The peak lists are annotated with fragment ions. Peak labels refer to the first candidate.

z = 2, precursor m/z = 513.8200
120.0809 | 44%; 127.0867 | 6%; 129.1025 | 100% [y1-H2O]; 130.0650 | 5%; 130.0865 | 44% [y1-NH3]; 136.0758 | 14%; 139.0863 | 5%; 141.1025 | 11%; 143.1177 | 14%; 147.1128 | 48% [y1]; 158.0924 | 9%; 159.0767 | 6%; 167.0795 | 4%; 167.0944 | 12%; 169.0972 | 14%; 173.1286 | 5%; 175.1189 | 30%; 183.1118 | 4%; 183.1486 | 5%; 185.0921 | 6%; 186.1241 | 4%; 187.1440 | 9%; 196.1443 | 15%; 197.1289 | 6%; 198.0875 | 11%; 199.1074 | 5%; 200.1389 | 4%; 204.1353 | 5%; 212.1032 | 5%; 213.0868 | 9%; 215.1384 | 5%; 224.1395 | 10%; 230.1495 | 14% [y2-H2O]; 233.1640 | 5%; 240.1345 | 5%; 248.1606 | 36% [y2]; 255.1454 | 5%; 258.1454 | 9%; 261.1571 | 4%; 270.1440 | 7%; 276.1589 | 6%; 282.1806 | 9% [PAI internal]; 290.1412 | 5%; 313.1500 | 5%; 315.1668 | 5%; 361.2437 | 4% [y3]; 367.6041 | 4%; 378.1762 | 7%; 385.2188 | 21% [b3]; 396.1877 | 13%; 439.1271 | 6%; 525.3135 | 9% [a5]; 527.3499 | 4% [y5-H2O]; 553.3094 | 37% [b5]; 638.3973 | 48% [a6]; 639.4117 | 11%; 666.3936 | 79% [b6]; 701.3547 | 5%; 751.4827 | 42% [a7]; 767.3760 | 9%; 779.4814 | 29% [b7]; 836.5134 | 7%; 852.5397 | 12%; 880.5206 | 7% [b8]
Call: (+27.99)-LSRPAIITK
Estimated probability: 85%
PTMs: formylation on the N-terminus; Elemental formula: C46H83N13O13; Precursor error: +2.1 ppm; Intensity explained: 56%; Cleavages seen: 5 of 8; Residues the ladder does not order: L1-R3, P4-A5

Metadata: The proteins had been digested by trypsin. Recorded with HCD fragmentation (instrument: Q Exactive HF).